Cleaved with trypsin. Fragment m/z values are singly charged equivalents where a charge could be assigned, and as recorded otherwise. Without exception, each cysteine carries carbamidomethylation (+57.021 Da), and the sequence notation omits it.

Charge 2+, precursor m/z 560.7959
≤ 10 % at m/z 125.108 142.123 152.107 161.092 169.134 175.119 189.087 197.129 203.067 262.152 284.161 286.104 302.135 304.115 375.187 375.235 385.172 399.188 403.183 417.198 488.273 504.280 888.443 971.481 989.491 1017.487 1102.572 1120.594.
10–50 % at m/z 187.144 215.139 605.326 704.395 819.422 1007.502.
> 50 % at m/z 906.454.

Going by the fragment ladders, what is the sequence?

The precursor at m/z 560.7959, charge 2+, has a neutral mass of 1119.577 Da.

The y-ion series, read from the C-terminus, with a start of 19.018 (water plus a proton):
y1 175.119: +156.101 = R
y2 262.152: +87.033 = S
y3 375.235: +113.083 = L/I
y4 504.280: +129.045 = E
y5 605.326: +101.046 = T
y6 704.395: +99.069 = V
y7 819.422: +115.027 = D
y8 906.454: +87.032 = S
y9 1007.502: +101.048 = T
From the last y ion to the intact peptide (MH+): 113.08 = L/I

b ladder (N-terminus first), start = proton (1.007):
b2 215.139: +214.132 = a gap (could be L/I + T, in either order)
b4 417.198: +202.059 = a gap (could be A + M, or D + S, in either order)

This spectrum was matched to LTSDVTELSR, which has a computed mass of 1119.577 Da. The masses do not tell L from I, so that choice is not read from the ladders.

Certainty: near certain, 99%
Fragment assignments: 175.12 is y(1) +R, 262.15 is y(2) +S, 375.24 is y(3) +L, 504.28 is y(4) +E, 605.33 is y(5) +T, 704.40 is y(6) +V, 819.42 is y(7) +D, 906.45 is y(8) +S, 1007.50 is y(9) +T, 215.14 is b(2) +LT, 417.20 is b(4) +SD, 888.44 is y(8)-H2O, 989.49 is y(9)-H2O, 197.13 is b(2)-H2O, 284.16 is b(3)-H2O, 399.19 is b(4)-H2O, 187.14 is a(2), 1120.59 is p, 161.09 is int TS-CO, 189.09 is int TS, 203.07 is int SD, 286.10 is int TSD-H2O, 302.14 is int SDV, 304.12 is int TSD, 403.18 is int TSDV